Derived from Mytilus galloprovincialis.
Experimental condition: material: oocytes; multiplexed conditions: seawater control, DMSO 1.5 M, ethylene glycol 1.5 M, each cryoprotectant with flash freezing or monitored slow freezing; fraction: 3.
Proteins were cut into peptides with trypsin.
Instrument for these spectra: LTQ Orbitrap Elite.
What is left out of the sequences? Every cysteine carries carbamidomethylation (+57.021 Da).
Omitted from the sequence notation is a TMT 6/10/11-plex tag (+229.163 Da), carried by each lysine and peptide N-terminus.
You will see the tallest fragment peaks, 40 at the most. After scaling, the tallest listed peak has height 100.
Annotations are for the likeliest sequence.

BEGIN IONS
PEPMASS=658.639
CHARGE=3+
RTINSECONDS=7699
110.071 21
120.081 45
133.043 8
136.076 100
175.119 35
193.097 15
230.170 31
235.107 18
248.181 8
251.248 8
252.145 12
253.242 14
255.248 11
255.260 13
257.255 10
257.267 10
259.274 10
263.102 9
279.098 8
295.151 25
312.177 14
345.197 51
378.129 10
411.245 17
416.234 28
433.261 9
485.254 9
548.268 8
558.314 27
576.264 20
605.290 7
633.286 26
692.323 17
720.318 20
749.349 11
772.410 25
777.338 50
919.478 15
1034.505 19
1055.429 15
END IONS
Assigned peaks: 175.119 y(1), 312.177 y(2), 411.245 y(3), 558.314 y(4), 772.410 y(6), 919.478 y(7), 1034.505 y(8), 345.197 b(1), 416.234 b(2), 576.264 b(3), 633.286 b(4), 720.318 b(5), 777.338 b(6), 1055.429 b(8), 295.151 y(2)-NH3, 548.268 a(3), 605.290 a(4), 692.323 a(5), 749.349 a(6), 235.107 DF-CO internal, 263.102 DF internal, 279.098 YD internal, 378.129 DFD internal, 110.071 imm(H), 120.081 imm(F), 133.043 imm(C(cam)), 136.076 imm(Y), 230.170 intact tag
First choice: N(+0.98)ACGSGYDFDVFVHR, 0.99
Mods: deamidation on N1; Elemental formula: C84[13C]4H125N22[15N]O27S; Source protein: NADH dehydrogenase [ubiquinone] flavoprotein 1, mitochondrial (MGAL_10B050832, A0A8B6BFI3); Protein positions: 190-204; Taxon: Mytilus galloprovincialis; Observed mass: 1972.895 Da; Stretches of unproven order: D10-V11